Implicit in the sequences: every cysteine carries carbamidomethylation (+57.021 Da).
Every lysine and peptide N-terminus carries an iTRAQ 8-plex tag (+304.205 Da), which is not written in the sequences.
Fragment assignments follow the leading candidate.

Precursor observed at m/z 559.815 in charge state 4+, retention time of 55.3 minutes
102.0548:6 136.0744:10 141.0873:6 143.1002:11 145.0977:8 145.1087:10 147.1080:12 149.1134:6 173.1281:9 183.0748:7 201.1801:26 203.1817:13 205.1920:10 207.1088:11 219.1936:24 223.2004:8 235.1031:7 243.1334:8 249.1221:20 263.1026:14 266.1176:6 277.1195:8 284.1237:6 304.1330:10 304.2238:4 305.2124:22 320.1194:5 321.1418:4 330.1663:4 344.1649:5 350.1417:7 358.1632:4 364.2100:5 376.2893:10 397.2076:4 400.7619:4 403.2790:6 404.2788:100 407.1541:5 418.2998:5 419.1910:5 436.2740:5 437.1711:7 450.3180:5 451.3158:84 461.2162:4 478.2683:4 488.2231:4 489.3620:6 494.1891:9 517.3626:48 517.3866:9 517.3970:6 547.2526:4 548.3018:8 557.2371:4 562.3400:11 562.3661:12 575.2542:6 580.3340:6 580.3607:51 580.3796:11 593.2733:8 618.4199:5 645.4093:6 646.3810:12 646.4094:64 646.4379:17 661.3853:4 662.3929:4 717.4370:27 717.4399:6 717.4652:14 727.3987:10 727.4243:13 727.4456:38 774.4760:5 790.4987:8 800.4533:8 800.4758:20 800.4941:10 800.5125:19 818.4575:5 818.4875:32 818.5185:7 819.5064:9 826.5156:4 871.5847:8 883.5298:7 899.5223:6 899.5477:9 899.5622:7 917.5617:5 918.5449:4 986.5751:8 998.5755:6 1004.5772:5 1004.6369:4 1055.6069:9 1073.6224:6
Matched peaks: 451.3158 [y1 +K] | 580.3607 [y2 +E] | 727.4243 [y3 +F] | 404.2788 [b1 +V] | 517.3626 [b2 +L] | 646.4094 [b3 +E] | 717.4399 [b4 +A] | 818.4875 [b5 +T] | 917.5617 [b6 +V] | 1004.5772 [b7 +S] | 800.4758 [b5-H2O] | 899.5477 [b6-H2O] | 986.5751 [b7-H2O] | 376.2893 [a1] | 489.3620 [a2] | 790.4987 [a5] | 243.1334 [internal LE] | 263.1026 [internal FD] | 407.1541 [internal SFDG] | 419.1910 [internal FDGV] | 102.0548 [E immonium] | 305.2124 [whole tag]
Peptide: VLEATVSSFDGVFEK
Probability correct: 0.99
Mods: only the fixed ones | Formula: C88[13C]14H162N22[15N]2O31 | Matched intensity: 44% | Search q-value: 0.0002 | Protein: Thioredoxin-like protein Clot (Ahy_A07g036163, A0A444Y1T0) | Position in protein: 5-19 | Protein's organism: Arachis hypogaea | Order taken from the database: S8-V12

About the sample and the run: The sample originates from Arachis hypogaea. Sample details: run type: fraction series; material: shell; extract: high-pH reversed-phase peptide fraction; itraq channels: mixed treatment conditions. Digestion was done with trypsin. Instrument used: TripleTOF 5600.